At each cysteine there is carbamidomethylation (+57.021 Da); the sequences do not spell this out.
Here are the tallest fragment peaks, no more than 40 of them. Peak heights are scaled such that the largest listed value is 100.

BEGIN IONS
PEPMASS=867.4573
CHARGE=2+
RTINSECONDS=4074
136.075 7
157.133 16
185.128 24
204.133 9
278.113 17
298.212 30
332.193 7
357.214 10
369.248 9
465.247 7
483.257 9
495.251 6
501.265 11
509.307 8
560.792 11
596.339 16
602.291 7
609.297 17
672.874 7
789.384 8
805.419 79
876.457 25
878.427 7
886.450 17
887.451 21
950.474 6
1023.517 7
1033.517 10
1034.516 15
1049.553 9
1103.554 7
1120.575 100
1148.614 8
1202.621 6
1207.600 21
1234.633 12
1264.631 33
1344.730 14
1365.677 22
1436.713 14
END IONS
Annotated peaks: 1120.575 (y10), 805.419 (y7), 1264.631 (y12), 298.212 (b3), 876.457 (y8), 185.128 (b2), 1365.677 (y13), 1207.600 (y11), 609.297 (y5), 278.113 (NY internal), 157.133 (a2), 596.339 (b7-H2O), 1436.713 (y14), 560.792 (y10(2+)), 204.133 (y2), 369.248 (b4), 509.307 (b6-H2O), 136.075 (imm Y), 1023.517 (y9), 332.193 (y3), 1103.554 (y10-NH3), 602.291 (PVNYQ internal), 495.251 (y4)
Plausible peptides:
#1 ALIATGSPFAPVNYQGK (90%)
Mods: none
Chemical formula: C80H124N20O23
Theoretical neutral mass: 1732.9148 Da
Precursor mass error: -8.5 ppm
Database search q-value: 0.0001
Neutral mass: 1732.900 Da
Order not fixed by the main ion series: A1-L2, P11-V12, G16-K17

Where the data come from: The digest was prepared with trypsin. Fragment spectra were generated by HCD and measured on LTQ Orbitrap.